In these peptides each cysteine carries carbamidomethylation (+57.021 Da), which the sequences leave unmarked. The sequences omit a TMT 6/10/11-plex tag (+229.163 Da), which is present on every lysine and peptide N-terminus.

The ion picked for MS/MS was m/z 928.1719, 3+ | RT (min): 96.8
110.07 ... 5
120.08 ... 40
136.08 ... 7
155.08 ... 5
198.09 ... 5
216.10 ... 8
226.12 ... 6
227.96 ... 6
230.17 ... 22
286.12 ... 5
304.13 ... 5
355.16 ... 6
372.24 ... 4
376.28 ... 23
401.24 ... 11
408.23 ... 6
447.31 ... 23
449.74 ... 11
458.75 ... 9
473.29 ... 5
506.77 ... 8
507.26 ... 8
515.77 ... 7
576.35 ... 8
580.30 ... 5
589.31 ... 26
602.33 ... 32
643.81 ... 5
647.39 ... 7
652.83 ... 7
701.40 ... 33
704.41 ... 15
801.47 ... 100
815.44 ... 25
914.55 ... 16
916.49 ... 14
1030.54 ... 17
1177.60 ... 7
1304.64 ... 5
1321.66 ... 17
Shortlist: {"AATEVNTNFSGIFSSLLPGAEAK": "99%"}
Mods: only the fixed ones
Elemental formula: C119[13C]8H202N28[15N]2O39
Calculated mass: 2781.4955 Da
Error: -0.6 ppm
Share of listed intensity explained: 79%
Bond coverage: 16 of 22
Precursor neutral mass: 2781.494 Da
Order not fixed by the main ion series: A1-A2, S10-G11, I12-L16
Labelled peaks: y1 (376.28), y2 (447.31), y3 (576.35), y4 (647.39), y5 (704.41), y6 (801.47), y6²⁺ (401.24), y7 (914.55), b2 (372.24), b3 (473.29), b4 (602.33), b5 (701.40), b6 (815.44), b7 (916.49), b8 (1030.54), b9 (1177.60), b11 (1321.66), b11-NH3 (1304.64), PG internal (155.08), NT-H2O internal (198.09), NT internal (216.10), PGA internal (226.12), PGAE internal (355.16), imm(F) (120.08), intact tag (230.17)

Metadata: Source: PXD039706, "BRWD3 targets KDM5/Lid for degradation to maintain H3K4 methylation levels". The sample comes from Drosophila melanogaster. Experimental condition: material: embryos; time: 18-24 h after egg laying; extract: anti-HA immunoprecipitation; mixed conditions: BRWD3-HA IP and Oregon-R control IP, 3 replicates each. Proteolytic enzyme: trypsin. MS2 spectra: HCD, acquired on Orbitrap Fusion.